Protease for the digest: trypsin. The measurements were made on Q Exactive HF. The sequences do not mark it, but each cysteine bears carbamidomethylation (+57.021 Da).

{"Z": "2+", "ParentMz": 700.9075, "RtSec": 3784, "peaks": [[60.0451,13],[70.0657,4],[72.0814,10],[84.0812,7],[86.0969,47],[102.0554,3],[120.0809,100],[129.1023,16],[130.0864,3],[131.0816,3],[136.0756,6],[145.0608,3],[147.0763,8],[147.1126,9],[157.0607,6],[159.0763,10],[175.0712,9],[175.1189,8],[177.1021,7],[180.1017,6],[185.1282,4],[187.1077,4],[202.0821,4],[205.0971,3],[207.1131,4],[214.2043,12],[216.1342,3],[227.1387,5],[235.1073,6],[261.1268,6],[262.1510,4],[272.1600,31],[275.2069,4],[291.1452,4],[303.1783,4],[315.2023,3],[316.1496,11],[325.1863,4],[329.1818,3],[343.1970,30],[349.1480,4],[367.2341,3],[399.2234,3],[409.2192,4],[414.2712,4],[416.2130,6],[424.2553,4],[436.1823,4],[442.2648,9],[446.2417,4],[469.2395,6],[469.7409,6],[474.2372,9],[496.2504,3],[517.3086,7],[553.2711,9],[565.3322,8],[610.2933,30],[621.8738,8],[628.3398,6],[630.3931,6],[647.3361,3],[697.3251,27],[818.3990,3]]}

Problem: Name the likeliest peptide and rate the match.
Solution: SALAVDTILNQKK (0.99)

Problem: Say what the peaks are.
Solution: 86.10 is imm. L/I, 272.16 is b3, 343.20 is b4, 129.10 is y1-H2O, 60.05 is a1, 316.15 is VDT internal, 159.08 is b2, 72.08 is imm. V, 147.11 is y1, 442.26 is b5, 621.87 is y11++, 565.33 is y10++, 84.08 is imm. K-NH3, 517.31 is y4, 630.39 is y5, 325.19 is b4-H2O, 424.26 is b5-H2O, 414.27 is a5, 275.21 is y2, 399.22 is LAVD internal, 315.20 is a4, 130.09 is y1-NH3, 131.08 is a2

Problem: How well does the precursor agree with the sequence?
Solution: The theoretical m/z is 700.9090, which gives an error of -2.2 ppm.